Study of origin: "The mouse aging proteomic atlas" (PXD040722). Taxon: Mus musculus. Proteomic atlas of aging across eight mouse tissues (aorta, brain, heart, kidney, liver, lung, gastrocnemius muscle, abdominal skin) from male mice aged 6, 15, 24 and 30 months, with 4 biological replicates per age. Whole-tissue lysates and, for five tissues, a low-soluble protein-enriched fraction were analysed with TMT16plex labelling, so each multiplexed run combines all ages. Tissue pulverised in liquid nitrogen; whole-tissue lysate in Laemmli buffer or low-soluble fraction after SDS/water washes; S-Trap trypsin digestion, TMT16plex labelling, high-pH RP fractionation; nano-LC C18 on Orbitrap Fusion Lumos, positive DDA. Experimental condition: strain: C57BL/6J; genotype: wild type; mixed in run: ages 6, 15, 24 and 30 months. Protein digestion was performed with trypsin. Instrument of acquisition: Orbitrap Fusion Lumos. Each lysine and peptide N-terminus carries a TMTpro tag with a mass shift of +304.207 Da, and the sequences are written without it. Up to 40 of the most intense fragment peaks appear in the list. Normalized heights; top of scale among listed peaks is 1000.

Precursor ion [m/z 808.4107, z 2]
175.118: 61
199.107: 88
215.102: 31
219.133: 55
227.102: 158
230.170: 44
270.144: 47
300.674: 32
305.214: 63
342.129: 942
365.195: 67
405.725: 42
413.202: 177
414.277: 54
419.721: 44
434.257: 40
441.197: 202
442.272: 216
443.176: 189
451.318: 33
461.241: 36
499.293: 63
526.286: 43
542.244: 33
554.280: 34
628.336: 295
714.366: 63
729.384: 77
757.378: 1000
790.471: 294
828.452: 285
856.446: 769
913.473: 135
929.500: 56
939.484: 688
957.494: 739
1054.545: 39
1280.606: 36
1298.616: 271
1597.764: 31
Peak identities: 219.133 (y2 +LS), 442.272 (b1 +H), 499.293 (b2 +G), 628.336 (b3 +E), 757.378 (b4 +E), 856.446 (b5 +V), 957.494 (b6 +T), 1054.545 (b7 +P), 1298.616 (b9 +ED), 939.484 (b6-18), 1280.606 (b9-18), 414.277 (a1), 729.384 (a4), 828.452 (a5), 929.500 (a6), 199.107 (internal-TP), 215.102 (internal-DV), 227.102 (internal-PE), 342.129 (internal-PED), 441.197 (internal-PEDV), 443.176 (internal-TPED), 554.280 (internal-PEDVL), 305.214 (intact tag)
Peptide candidates:
#1 HGEEVTPEDVLS (prob. 99%)
Modified residues: only the fixed ones
Formula: C63[13C]7H111N15[15N]2O26
Calculated monoisotopic mass: 1614.8062 Da
Bond coverage: 9 of 11
Cleavage: one end was not made by the enzyme